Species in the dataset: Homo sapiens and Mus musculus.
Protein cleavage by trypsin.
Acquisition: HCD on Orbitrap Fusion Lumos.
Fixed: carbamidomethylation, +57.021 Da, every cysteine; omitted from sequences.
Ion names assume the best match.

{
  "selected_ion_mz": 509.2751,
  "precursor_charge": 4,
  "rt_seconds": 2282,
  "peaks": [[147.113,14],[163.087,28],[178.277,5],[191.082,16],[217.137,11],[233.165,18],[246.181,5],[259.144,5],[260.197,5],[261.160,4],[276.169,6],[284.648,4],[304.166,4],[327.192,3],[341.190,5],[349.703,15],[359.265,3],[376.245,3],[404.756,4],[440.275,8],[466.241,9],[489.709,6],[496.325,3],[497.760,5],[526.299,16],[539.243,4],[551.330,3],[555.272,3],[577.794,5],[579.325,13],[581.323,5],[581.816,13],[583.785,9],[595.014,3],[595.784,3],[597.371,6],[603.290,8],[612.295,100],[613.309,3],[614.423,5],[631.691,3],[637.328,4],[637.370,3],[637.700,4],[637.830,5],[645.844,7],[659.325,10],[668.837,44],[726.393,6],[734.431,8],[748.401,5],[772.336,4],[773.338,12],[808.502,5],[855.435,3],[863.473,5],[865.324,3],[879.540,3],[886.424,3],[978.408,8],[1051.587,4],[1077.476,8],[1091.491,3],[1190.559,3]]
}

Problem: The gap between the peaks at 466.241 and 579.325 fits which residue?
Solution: The gap is 113.084, which matches leucine or isoleucine (L/I), residue mass 113.084.

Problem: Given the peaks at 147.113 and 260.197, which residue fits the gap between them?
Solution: Subtraction gives 113.084, which matches the residue mass of leucine or isoleucine (L/I) (113.084).

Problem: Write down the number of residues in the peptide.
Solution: Length: 18 residues.

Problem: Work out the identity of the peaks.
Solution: y1 (147.11), y2 (260.20), y5 (614.42), y6 2+ (376.25), y7 (808.50), y7 2+ (404.76), y8 (879.54), y8 2+ (440.28), y10 (1051.59), y10 2+ (526.30), b4 (466.24), b5 (579.33), b6 (726.39), b7 (855.44), y11-H2O 2+ (581.32), y11-NH3 2+ (581.82), y12-H2O 2+ (645.84), a5 (551.33)

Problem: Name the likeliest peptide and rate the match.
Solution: LTHNLFEQGDAGHLQLLK (near certain, 99%)

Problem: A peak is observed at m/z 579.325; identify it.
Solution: Assignment for m/z 579.325: b5, i.e. the first 5 residues (LTHNL), charge 1+.

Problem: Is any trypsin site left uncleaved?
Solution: Missed cleavages: none.

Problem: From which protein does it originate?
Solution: Ciliogenesis and planar polarity effector 1 (CPLANE1, Q9H799, Homo sapiens), residues 2433 to 2450.

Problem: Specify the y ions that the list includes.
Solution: y1, y2, y5, y6, y7, y8 and y10.